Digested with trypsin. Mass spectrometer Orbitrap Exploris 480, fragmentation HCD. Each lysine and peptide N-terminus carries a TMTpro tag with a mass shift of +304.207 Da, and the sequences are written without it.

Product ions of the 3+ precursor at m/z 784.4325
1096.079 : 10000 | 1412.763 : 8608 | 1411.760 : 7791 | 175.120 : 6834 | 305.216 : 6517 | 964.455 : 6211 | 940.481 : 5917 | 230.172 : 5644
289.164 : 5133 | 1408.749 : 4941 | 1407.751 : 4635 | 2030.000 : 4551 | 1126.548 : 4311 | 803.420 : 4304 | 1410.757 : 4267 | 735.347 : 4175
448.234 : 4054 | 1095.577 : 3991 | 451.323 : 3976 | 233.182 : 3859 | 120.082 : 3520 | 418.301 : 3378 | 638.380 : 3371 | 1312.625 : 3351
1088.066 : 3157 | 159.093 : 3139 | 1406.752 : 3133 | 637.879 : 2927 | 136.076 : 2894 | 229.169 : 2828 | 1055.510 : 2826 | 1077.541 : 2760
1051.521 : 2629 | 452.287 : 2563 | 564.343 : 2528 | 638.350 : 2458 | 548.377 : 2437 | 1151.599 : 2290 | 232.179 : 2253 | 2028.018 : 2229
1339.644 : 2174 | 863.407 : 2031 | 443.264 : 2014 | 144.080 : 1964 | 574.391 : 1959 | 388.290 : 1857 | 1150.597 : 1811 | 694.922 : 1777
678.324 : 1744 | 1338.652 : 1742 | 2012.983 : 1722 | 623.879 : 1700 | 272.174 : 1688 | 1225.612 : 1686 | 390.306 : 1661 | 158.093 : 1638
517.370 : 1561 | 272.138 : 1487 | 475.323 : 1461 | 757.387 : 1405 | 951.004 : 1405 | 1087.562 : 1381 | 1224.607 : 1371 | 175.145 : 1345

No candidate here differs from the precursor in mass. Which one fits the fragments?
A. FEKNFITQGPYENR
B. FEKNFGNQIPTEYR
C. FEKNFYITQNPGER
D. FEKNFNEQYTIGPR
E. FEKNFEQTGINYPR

A, FEKNFITQGPYENR. Matched b and y ions by option: 12 for A, 7 for B, 7 for C, 8 for D and 8 for E.

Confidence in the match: high
Annotation:
175.120	y1
305.216	whole tag
964.455	y8
289.164	y2
735.347	y6
120.082	imm(F)
638.380	b5++ 13C
637.879	b5++
136.076	imm(Y)
1077.541	y9
452.287	b1
564.343	b4++
1339.644	y11 13C
863.407	y7
678.324	y5
1338.652	y11
1225.612	y10 13C
158.093	y1-NH3
272.138	y2-NH3
1224.607	y10